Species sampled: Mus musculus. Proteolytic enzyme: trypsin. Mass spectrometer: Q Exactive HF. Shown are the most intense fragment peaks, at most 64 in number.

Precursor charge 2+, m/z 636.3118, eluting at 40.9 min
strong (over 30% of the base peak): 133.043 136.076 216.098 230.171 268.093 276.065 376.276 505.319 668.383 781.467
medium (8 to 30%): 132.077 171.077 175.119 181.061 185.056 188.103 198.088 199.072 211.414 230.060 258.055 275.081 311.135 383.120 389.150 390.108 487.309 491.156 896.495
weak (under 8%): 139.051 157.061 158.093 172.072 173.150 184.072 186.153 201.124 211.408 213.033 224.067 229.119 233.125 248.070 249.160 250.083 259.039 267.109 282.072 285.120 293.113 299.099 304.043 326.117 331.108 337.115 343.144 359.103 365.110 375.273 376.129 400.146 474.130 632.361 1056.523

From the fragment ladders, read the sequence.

Precursor m/z 636.3118 at 2+ works out to 1270.609 Da neutral mass.

Reading from the C-terminal end, the y series starts at water plus a proton (19.018):
y1 376.276: +357.258 = K(+229.16)
y2 505.319: +129.043 = E
y3 668.383: +163.064 = Y
y4 781.467: +113.084 = L/I
y5 896.495: +115.028 = D
y6 1056.523: +160.028 = C(+57.02)
Taking the last y ion from MH+ leaves 215.09 = a gap that fits N + T, or Q + S (order open)

b ladder, read from the N-terminal end, beginning with a proton (1.007):
b2 216.098: +215.091 = a gap that fits N + T, or Q + S (order open)
b3 376.129: +160.031 = C(+57.02)
b4 491.156: +115.027 = D

Together the steps give [215.091]C(cam)DLYEK(tmt), with each open stretch written as its mass. Read L as L or I.

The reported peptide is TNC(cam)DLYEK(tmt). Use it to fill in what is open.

215.091 = TN (calculated 215.091)
Whole peptide: calculated 1270.607 Da, measured 1270.609.

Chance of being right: 0.99
What each peak is:
C(cam) immonium 133.043
Y immonium 136.076
a2 188.103
b2-H2O 198.088
b2-NH3 199.072
internal DL-CO 201.124
b2 216.098
internal DL 229.119
cleaved tag 230.171
internal C(cam)D-CO 248.070
internal NC(cam) 275.081
internal C(cam)D 276.065
internal YE 293.113
b3-NH3 359.103
b3 376.129
y1 376.276
internal C(cam)DL 389.150
internal NC(cam)D 390.108
b4-NH3 474.130
y2-H2O 487.309
b4 491.156
y2 505.319
y3 668.383
y4 781.467
y5 896.495
y6 1056.523